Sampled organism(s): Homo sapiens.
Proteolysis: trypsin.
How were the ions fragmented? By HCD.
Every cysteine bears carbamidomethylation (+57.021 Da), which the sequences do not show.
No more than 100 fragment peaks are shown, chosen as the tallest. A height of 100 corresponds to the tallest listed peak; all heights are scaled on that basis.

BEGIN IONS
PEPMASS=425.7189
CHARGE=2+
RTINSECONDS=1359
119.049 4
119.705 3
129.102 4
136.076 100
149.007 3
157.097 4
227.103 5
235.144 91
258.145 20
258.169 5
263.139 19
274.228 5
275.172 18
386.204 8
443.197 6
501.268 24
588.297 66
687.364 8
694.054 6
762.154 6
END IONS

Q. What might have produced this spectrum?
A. {"YVSPEQK": 0.98}

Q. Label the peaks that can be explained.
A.
275.17,y2
501.27,y4
588.30,y5
687.36,y6
263.14,b2
129.10,y1-H2O
258.15,y2-NH3
386.20,y3-H2O
235.14,a2
227.10,PE internal
136.08,imm(Y)

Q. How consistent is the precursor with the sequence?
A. We calculate m/z 425.7189, so the error is 0.0 ppm.

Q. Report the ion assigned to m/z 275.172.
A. That peak, m/z 275.172, is y2: the last 2 residues (QK), charge 1+.

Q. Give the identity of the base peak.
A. m/z 136.076 is assigned as imm(Y), that is, the immonium ion of tyrosine.

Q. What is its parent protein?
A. PRAME family member 11 (PRAMEF11, O60813), residues 249 to 255 (not unique: other genes encoding it, 8).